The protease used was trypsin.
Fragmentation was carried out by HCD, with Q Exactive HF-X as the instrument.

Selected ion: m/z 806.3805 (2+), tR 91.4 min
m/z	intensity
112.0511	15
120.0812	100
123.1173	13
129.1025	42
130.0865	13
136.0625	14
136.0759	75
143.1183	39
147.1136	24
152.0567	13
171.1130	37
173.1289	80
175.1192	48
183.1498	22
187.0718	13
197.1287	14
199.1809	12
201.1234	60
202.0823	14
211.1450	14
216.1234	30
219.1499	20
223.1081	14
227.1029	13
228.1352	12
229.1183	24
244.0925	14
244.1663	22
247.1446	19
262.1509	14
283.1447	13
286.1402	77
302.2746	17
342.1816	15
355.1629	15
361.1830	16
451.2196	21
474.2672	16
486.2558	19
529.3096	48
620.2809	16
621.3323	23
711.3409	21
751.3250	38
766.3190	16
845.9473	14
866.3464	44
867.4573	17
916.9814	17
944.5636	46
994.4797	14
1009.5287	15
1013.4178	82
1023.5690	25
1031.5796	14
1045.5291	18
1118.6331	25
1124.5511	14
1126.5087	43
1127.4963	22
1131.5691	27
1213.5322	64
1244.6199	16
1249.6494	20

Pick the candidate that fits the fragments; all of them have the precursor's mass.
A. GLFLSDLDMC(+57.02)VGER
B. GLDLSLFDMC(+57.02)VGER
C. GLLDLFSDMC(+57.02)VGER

Answer B: GLDLSLFDMC(+57.02)VGER. For the b and y ions, the match counts are 6 for A, 11 for B and 7 for C.

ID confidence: very strong
Fragment annotation:
y1: 175.1192
y3: 361.1830
y5: 620.2809
y6: 751.3250
y7: 866.3464
y8: 1013.4178
y9: 1126.5087
y10: 1213.5322
b2: 171.1130
b3: 286.1402
b5: 486.2558
a2: 143.1183
F immonium: 120.0812